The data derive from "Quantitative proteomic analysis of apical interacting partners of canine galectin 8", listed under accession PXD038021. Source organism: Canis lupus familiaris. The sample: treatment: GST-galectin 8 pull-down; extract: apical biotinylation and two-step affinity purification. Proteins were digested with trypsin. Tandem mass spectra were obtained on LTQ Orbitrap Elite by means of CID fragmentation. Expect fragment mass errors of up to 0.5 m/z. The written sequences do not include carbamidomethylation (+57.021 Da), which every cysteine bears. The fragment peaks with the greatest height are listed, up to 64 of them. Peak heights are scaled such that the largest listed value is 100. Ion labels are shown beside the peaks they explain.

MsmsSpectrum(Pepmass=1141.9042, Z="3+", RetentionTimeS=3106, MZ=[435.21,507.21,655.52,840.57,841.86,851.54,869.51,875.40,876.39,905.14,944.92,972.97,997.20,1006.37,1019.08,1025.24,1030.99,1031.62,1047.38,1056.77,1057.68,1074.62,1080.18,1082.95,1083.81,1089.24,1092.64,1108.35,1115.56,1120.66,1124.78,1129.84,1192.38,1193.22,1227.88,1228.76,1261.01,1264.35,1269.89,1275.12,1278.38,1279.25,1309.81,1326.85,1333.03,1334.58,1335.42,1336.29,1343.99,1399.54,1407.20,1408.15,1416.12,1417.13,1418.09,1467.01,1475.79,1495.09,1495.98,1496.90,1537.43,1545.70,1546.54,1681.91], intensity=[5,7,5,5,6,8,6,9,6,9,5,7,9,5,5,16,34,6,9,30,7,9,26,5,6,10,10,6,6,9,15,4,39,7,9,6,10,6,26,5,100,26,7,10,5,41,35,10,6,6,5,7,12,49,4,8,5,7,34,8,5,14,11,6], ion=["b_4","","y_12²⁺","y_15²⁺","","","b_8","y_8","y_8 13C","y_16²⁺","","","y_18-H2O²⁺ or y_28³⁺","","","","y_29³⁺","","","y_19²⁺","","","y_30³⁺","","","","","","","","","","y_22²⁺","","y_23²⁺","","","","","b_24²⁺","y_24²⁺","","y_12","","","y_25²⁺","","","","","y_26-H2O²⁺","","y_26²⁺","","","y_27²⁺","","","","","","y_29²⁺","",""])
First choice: GEFTGTYITAVTATSN(+0.98)EIKESPLHGTQNTINK
Est. probability: 0.85
PTMs: deamidation on N16; Molecular formula: C148H235N39O54; Precursor error: +1.9 ppm; Backbone bonds with an ion: 14 of 31; Protein match: Avidin (AVD, P02701); Location: 51-82; Organism: Gallus gallus; Measured neutral mass: 3422.691 Da; Order not fixed by the main ion series: G1-E2, V11-A13, T14-N16, I18-E20, S21-H24, G25-K32